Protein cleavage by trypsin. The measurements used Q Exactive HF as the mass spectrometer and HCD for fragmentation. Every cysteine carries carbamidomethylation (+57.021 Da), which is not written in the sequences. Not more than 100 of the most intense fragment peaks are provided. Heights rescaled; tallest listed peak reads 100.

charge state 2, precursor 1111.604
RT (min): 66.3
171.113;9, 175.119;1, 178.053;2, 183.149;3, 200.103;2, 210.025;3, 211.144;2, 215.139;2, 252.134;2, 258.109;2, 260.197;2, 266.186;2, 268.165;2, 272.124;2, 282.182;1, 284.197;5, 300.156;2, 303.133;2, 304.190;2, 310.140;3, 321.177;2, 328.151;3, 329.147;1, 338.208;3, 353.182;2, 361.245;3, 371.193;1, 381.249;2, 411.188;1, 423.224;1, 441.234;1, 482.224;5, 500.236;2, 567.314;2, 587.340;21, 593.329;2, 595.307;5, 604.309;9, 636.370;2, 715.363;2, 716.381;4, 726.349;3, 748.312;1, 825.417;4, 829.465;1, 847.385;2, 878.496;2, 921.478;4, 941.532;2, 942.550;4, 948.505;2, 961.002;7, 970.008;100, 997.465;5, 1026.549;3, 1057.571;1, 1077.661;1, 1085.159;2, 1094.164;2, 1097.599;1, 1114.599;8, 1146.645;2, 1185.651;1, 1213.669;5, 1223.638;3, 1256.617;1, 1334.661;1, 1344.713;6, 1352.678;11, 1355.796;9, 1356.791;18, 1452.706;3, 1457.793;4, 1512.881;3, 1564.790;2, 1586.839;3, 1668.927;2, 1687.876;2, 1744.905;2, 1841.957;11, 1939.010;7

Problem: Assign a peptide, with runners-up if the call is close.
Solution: AVLPPGTEIMVGDLLEPETIK (prob. 99%)

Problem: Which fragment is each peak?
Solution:
| m/z | ion |
|---|---|
| 171.113 | b2 |
| 183.149 | LP-CO internal |
| 211.144 | LP internal |
| 215.139 | TI internal |
| 252.134 | PPG internal |
| 260.197 | y2 |
| 266.186 | b3-H2O |
| 272.124 | VGD internal |
| 284.197 | b3 |
| 310.140 | PET-H2O internal |
| 328.151 | PET internal |
| 353.182 | PPGT internal |
| 361.245 | y3 |
| 381.249 | b4 |
| 441.234 | PETI internal |
| 482.224 | PPGTE internal |
| 587.340 | y5 |
| 595.307 | PPGTEI internal |
| 636.370 | b7 |
| 716.381 | y6 |
| 829.465 | y7 |
| 878.496 | b9 |
| 921.478 | y17 2+ |
| 942.550 | y8 |
| 961.002 | y18-H2O 2+ |
| 970.008 | y18 2+ |
| 1026.549 | y19 2+ |
| 1057.571 | y9 |
| 1114.599 | y10 |
| 1213.669 | y11 |
| 1344.713 | y12 |
| 1457.793 | y13 |
| 1586.839 | y14 |
| 1687.876 | y15 |
| 1744.905 | y16 |
| 1841.957 | y17 |
| 1939.010 | y18 |

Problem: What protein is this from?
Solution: Ycf39 protein (ycf39, P74029), residues 39 to 59.